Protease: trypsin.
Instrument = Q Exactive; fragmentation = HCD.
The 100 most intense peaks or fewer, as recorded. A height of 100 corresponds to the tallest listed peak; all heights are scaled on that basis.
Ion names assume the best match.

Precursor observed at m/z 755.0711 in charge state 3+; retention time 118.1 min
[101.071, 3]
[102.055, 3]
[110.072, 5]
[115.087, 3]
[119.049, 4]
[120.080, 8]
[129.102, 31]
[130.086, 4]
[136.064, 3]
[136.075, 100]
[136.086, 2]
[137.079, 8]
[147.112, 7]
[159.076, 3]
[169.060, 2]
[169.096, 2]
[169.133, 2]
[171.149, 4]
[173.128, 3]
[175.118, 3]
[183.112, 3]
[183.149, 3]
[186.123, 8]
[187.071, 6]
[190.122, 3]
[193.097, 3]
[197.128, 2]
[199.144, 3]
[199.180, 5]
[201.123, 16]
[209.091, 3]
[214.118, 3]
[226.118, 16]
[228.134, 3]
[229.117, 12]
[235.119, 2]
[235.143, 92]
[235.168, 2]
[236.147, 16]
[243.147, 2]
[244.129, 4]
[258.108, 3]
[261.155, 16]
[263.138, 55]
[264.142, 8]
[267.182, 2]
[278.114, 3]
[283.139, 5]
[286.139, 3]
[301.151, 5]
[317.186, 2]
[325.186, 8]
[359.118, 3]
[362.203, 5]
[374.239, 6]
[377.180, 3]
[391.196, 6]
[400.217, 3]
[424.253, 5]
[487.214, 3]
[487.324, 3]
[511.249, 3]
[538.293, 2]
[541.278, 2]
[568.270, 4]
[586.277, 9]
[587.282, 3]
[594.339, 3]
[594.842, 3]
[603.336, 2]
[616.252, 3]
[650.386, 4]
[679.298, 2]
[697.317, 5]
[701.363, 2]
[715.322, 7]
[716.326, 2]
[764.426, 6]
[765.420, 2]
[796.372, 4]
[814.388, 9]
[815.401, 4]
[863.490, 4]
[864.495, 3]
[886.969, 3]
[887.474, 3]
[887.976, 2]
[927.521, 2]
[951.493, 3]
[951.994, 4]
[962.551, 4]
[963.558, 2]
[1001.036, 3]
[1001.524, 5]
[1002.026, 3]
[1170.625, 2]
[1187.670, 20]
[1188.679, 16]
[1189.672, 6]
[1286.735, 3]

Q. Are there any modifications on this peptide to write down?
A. No modification to report.

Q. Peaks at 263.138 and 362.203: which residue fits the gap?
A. The spacing of 99.065 matches valine (V), whose residue mass is 99.068.

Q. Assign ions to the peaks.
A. 101.071: Q immonium; 102.055: E immonium; 129.102: y1-H2O; 130.086: y1-NH3; 136.075: Y immonium; 137.079: Y immonium 13C; 147.112: y1; 159.076: internal-EG-CO; 169.060: internal-EG-H2O; 169.133: internal-VP-CO; 171.149: internal-VV-CO; 186.123: internal-GK; 187.071: internal-EG; 197.128: internal-VP; 199.144: internal-VV; 201.123: internal-VE-CO; 214.118: internal-VN; 226.118: internal-PQ; 228.134: internal-QV; 229.117: internal-VE; 235.143: a2; 236.147: a2 13C; 244.129: y2-NH3; 261.155: y2; 263.138: b2; 264.142: b2 13C; 278.114: internal-NY; 286.139: internal-VEG; 301.151: internal-DGK; 317.186: y5-NH3++; 325.186: internal-VPQ; 359.118: internal-GEDG; 362.203: b3; 374.239: y3; 377.180: internal-VNY; 391.196: internal-NYL; 400.217: internal-DGKV; 424.253: internal-VPQV; 487.324: y4; 538.293: internal-PQVVN; 594.339: y10++; 594.842: y10++ 13C; 650.386: y5; 701.363: internal-PQVVNY; 764.426: y6; 863.490: y7; 864.495: y7 13C; 886.969: y16++; 887.474: y16++ 13C; 887.976: y16++ 13C2; 951.493: y17++; 951.994: y17++ 13C; 962.551: y8; 963.558: y8 13C; 1001.036: y18++; 1170.625: y10-NH3; 1187.670: y10; 1188.679: y10 13C; 1286.735: y11

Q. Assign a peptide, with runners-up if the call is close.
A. YVVEGEDGKVPQVVNYLINK
Est. probability: 99%
Competing matches: -

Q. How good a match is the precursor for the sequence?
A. Error in ppm: +0.8 (calculated m/z 755.0705).

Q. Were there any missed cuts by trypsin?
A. After K9; 1 in total.

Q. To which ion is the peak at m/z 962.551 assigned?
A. m/z 962.551 is labelled y8, which refers to the last 8 residues (VVNYLINK), charge 1+.

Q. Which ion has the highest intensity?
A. The peak at m/z 136.075 comes from Y immonium, that is, the immonium ion of tyrosine.